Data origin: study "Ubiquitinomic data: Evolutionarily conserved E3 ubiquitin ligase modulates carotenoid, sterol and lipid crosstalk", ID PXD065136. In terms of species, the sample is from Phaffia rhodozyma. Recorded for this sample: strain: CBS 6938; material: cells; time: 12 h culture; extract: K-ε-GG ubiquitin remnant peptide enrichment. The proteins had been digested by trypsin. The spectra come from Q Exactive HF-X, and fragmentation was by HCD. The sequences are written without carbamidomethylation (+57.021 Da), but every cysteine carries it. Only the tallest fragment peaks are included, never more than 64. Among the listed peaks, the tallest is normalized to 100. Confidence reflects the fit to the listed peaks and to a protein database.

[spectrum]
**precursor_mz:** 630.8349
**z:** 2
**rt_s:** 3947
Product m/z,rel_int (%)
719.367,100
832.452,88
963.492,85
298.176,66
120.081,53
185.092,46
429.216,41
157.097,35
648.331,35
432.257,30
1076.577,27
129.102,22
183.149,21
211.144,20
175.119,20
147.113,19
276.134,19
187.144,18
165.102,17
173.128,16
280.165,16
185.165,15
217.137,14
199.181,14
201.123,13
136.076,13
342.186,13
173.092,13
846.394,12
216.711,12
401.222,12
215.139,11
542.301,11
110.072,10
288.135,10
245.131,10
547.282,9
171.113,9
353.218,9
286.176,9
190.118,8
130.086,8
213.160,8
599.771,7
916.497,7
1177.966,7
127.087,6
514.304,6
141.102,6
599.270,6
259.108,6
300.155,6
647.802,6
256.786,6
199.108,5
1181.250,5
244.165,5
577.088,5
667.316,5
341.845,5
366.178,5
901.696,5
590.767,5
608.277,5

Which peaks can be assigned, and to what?
a2 157.10; internal VA 171.11; internal AT 173.09; y1 175.12; internal PI-CO 183.15; b2 185.09; internal PI 211.14; internal IM-CO 217.14; internal IM 245.13; b3-H2O 280.17; internal IAT 286.18; b3 298.18; internal PIM 342.19; a4 401.22; b4 429.22; y4 432.26; a5 514.30; b5 542.30; y5 547.28; y6 648.33; y7 719.37; y8 832.45; y9 963.49; y10 1076.58

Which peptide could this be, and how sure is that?
SPIMIATDVASR (0.99)